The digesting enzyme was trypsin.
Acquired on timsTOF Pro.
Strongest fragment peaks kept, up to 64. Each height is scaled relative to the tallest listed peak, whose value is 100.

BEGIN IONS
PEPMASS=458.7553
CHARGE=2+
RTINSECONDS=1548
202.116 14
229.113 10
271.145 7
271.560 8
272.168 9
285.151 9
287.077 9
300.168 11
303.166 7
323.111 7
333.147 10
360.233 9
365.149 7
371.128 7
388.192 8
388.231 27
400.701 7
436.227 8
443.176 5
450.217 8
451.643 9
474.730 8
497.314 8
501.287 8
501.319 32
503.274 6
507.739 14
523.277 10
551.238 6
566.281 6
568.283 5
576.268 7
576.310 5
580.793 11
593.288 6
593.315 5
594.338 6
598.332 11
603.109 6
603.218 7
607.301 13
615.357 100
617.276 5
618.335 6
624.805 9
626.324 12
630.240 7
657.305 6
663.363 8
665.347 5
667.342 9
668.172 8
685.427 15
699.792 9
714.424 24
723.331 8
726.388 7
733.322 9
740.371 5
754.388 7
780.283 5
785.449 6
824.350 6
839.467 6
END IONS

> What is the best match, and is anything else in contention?
MAVNLAAAR 99%

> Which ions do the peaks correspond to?
ion	m/z
y6	615.357
y5	501.319
y4	388.231
y7	714.424
y3-NH3	300.168
y6-NH3	598.332
y8	785.449

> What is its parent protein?
3-carboxy-cis,cis-muconate cycloisomerase (CCNA_02493, A0A0H3CC92), residues 351 to 359.

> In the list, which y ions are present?
y4, y5, y6, y7 and y8.